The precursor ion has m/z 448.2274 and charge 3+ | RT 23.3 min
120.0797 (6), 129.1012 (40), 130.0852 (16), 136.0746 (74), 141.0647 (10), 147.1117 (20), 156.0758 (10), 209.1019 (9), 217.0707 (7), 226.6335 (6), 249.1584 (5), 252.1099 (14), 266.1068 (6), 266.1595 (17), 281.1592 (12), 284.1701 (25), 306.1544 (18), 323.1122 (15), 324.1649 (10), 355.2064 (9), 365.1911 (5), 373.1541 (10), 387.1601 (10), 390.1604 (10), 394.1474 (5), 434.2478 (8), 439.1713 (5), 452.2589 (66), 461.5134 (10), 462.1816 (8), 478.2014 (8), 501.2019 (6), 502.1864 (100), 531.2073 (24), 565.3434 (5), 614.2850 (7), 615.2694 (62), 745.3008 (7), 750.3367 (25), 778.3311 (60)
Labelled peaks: 129.1012 y1-H2O | 130.0852 y1-NH3 | 136.0746 Imm-Y | 147.1117 y1 | 209.1019 int AH | 226.6335 y4++ | 266.1595 y2-H2O | 284.1701 y2 | 306.1544 int PAH | 355.2064 y3 | 387.1601 b3 | 434.2478 y4-H2O | 452.2589 y4 | 502.1864 b4 | 565.3434 y5 | 615.2694 b5 | 750.3367 a6 | 778.3311 b6
Peptide candidates:
#1 RN[Deamidated]DDIYIPAHK (prob. 98%)
Formula: C59H91N17O19; Calculated monoisotopic mass: 1341.6677 Da; Share of listed intensity explained: 74%; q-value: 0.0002; From protein: UDP-N-acetylglucosamine 1-carboxyvinyltransferase (murA, A5FNP8); Protein positions: 285-295; Organism: Flavobacterium johnsoniae; Precursor neutral mass: 1341.660 Da

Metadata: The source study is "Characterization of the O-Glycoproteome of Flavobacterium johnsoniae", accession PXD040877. The origin of the sample is Flavobacterium johnsoniae UW101. Proteolytic enzyme: trypsin. Spectra from Orbitrap Fusion Lumos.